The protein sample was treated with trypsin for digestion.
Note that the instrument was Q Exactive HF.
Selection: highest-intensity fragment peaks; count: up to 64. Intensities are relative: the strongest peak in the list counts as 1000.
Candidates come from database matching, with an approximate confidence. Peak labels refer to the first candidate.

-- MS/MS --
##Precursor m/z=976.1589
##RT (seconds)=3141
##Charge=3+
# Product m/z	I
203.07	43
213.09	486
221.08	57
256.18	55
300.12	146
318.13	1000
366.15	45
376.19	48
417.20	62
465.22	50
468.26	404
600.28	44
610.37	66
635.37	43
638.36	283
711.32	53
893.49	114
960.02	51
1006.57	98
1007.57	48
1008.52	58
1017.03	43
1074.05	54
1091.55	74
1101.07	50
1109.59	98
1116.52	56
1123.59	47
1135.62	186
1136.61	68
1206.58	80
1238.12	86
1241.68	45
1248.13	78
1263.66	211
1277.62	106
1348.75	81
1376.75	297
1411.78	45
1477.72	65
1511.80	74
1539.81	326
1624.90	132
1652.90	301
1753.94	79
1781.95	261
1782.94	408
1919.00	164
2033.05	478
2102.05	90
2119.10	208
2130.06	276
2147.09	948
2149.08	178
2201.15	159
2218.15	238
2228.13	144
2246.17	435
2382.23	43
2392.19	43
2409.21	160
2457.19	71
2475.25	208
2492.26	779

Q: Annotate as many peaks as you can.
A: y2 = 221.08, y3 = 318.13, y4 = 417.20, b2 = 256.18, b4 = 468.26, b6 = 638.36, b9 = 893.49, b10 = 1006.57, b11 = 1135.62, b12 = 1263.66, b13 = 1376.75, b14 = 1539.81, b15 = 1652.90, b16 = 1781.95, b17 = 1919.00, b17 2+ = 960.02, b18 = 2033.05, b18 2+ = 1017.03, b19 = 2147.09, b19 2+ = 1074.05, b20 = 2246.17, b20 2+ = 1123.59, b21 = 2409.21, y2-H2O = 203.07, y3-H2O = 300.12, b18-NH3 2+ = 1008.52, b19-NH3 = 2130.06, b20-H2O = 2228.13, b21-NH3 = 2392.19, b22-H2O = 2492.26, a6 = 610.37, a15 = 1624.90, a19 = 2119.10, PD internal = 213.09, HNN internal = 366.15, HNNV internal = 465.22, b16 M+1 = 1782.94

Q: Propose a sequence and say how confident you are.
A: RVPDGLPSALEQLYLEHNNVYTVPDS
Estimated confidence: very strong